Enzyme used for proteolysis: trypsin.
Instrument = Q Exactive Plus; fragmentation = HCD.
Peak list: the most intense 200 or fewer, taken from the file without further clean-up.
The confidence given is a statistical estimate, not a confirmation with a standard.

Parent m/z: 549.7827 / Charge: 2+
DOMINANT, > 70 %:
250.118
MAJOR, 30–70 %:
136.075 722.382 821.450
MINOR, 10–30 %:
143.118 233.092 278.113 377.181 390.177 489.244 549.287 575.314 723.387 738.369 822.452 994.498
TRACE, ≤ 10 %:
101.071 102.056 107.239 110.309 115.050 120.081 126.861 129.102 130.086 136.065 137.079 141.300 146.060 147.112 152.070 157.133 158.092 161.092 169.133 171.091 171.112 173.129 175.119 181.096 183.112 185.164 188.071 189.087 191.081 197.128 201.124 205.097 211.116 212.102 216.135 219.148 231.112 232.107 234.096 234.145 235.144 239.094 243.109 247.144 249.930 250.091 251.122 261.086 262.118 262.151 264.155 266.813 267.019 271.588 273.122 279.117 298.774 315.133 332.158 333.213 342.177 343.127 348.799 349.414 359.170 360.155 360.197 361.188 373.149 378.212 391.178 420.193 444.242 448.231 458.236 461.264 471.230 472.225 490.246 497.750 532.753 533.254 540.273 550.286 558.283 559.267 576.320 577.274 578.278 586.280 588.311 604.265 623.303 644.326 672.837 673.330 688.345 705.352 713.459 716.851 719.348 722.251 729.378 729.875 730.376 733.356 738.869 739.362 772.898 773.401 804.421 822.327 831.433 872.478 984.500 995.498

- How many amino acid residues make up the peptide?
  Residues: 9.

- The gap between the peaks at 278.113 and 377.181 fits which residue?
  Gap 99.068: valine (V), residue mass 99.068.

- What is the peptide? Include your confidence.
    NYVFNQVSK [0.99]

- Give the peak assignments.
  y1 147.11; y2 234.15; y3 333.21; y5 575.31; y6 722.38; y7 821.45; b2 278.11; b3 377.18; y1-18 129.10; y1-17 130.09; y2-18 216.14; y4-17 444.24; y5-17 558.28; y6-17 705.35; y7-17 804.42; b2-17 261.09; b3-18 359.17; b3-17 360.16; a2 250.12; internal VF-28 219.15; internal NQ 243.11; internal VF 247.14; internal FN 262.12; internal NQV 342.18; internal VFN 361.19; internal FNQ 390.18; internal VFNQ 489.24; Q immonium 101.07; F immonium 120.08; Y immonium 136.08; Y immonium isotope 137.08; a2 isotope 251.12; b2 isotope 279.12; internal FNQ isotope 391.18; internal VFNQ isotope 490.25; y5 isotope 576.32; y6 isotope 723.39; y7 isotope 822.45